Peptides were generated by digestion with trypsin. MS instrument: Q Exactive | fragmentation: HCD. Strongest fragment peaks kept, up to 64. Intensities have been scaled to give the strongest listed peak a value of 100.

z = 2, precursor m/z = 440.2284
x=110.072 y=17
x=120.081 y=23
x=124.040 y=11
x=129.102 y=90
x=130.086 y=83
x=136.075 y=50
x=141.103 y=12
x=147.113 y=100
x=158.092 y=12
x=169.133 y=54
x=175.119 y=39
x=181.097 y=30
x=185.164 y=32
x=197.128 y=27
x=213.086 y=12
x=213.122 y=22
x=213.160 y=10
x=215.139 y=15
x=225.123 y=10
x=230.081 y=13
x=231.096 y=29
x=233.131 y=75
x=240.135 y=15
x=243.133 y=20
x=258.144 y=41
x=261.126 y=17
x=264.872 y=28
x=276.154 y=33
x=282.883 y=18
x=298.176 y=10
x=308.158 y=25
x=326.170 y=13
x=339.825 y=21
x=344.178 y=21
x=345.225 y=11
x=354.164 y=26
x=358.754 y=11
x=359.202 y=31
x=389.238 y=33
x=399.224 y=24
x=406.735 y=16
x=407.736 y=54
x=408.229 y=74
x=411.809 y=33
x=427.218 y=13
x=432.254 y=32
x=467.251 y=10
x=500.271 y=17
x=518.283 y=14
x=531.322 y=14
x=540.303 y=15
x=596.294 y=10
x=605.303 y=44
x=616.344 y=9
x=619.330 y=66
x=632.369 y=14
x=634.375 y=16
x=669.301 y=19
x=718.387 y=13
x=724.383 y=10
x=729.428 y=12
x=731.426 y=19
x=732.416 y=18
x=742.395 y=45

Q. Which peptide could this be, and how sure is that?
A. M[Oxidation]ITLEEK (prob. 95%); else M[Oxidation]ITELEK (prob. 5%)

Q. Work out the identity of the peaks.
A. 129.102 is y(1)-18, 130.086 is y(1)-17, 147.113 is y(1), 197.128 is b(2)-64, 233.131 is a(2), 258.144 is y(2)-18, 261.126 is b(2), 276.154 is y(2), 298.176 is b(3)-64, 326.170 is internal TLE-18, 344.178 is internal TLE, 408.229 is prec-64^2+, 500.271 is y(4)-18, 518.283 is y(4), 540.303 is b(5)-64, 619.330 is y(5), 732.416 is y(6)

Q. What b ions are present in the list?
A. b2.